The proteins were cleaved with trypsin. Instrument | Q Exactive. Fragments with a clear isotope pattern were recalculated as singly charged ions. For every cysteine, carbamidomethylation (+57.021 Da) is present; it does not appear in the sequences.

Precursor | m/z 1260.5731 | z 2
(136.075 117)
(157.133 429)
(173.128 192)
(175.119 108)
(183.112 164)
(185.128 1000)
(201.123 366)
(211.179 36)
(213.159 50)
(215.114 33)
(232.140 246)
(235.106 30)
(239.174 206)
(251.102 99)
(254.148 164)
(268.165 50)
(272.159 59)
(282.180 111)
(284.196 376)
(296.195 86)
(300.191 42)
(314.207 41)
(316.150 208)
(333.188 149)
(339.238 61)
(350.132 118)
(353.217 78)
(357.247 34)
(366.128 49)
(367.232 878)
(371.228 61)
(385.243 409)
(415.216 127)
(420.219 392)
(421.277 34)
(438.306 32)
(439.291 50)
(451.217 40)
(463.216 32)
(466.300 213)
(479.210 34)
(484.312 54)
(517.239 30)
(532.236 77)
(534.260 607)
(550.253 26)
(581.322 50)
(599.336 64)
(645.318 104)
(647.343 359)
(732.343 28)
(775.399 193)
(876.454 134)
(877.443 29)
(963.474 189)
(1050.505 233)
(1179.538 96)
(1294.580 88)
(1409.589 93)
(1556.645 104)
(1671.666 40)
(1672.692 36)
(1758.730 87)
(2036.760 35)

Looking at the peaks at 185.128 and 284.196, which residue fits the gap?
Gap: 99.068 | Match: valine (V) | Residue mass: 99.068

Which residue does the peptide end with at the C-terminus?
Arginine (R)

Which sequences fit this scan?
ALVTVDYSDFDDESSTQLNSTGR
How sure: 99%

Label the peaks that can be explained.
immonium Y at 136.08, a2 at 157.13, internal VT-CO at 173.13, y1 at 175.12, internal VT-H2O at 183.11, b2 at 185.13, internal VT at 201.12, internal LV at 213.16, y2-NH3 at 215.11, y2 at 232.14, internal YS at 251.10, internal VTV-H2O at 282.18, b3 at 284.20, internal LVT-H2O at 296.20, internal VTV at 300.19, internal LVT at 314.21, internal TVD at 316.15, y3 at 333.19, internal SDF at 350.13, a4 at 357.25, internal DYS at 366.13, b4-H2O at 367.23, b4 at 385.24, internal VTVD at 415.22, y4 at 420.22, b5-H2O at 466.30, internal TVDY at 479.21, b5 at 484.31, y5-NH3 at 517.24, y5 at 534.26, b6-H2O at 581.32, b6 at 599.34, y6 at 647.34, y7 at 775.40, y8 at 876.45, y9 at 963.47, y10 at 1050.51, y11 at 1179.54, y12 at 1294.58, y13 at 1409.59, y16 at 1758.73

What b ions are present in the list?
b2, b3, b4, b5 and b6.

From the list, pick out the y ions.
y1, y2, y3, y4, y5, y6, y7, y8, y9, y10, y11, y12, y13 and y16.

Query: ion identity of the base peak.
The peak at m/z 185.128 is b2: the first 2 residues (AL), charge 1+.

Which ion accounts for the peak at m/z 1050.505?
m/z: 1050.505 | Ion: y10 | Description: the last 10 residues (SSTQLNSTGR), charge 1+